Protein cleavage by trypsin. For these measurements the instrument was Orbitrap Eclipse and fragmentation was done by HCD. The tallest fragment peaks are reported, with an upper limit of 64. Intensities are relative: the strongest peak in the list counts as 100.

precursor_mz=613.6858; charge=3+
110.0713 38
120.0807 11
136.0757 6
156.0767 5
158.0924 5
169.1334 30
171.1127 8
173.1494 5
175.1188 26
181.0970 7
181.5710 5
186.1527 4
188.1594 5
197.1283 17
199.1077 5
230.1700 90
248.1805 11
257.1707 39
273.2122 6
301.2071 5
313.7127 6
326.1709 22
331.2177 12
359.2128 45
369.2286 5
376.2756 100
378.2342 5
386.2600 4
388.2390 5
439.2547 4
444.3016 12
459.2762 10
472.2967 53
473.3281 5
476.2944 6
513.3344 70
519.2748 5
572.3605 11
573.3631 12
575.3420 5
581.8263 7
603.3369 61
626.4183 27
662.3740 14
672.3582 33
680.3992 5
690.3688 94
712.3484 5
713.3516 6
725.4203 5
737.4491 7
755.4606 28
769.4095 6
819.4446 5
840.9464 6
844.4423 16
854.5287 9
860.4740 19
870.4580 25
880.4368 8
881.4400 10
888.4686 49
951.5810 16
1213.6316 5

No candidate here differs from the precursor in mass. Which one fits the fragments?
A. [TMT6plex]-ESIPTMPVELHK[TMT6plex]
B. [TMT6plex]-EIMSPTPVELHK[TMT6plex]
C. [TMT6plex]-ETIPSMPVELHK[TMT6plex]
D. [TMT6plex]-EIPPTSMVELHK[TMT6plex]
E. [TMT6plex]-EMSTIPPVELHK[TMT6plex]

B

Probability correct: 99%
Assigned peaks:
- 376.2756: y1
- 513.3344: y2
- 257.1707: y2++
- 626.4183: y3
- 313.7127: y3++
- 755.4606: y4
- 378.2342: y4++
- 854.5287: y5
- 951.5810: y6
- 476.2944: y6++
- 575.3420: y8++
- 359.2128: b1
- 472.2967: b2
- 603.3369: b3
- 690.3688: b4
- 888.4686: b6
- 1213.6316: b9
- 737.4491: y4-H2O
- 369.2286: y4-H2O++
- 672.3582: b4-H2O
- 769.4095: b5-H2O
- 870.4580: b6-H2O
- 331.2177: a1
- 444.3016: a2
- 662.3740: a4
- 860.4740: a6
- 169.1334: internal PV-CO
- 171.1127: internal PT-CO
- 181.0970: internal PT-H2O
- 197.1283: internal PV
- 199.1077: internal PT
- 326.1709: internal PVE
- 439.2547: internal PVEL
- 110.0713: imm. H
- 230.1700: intact tag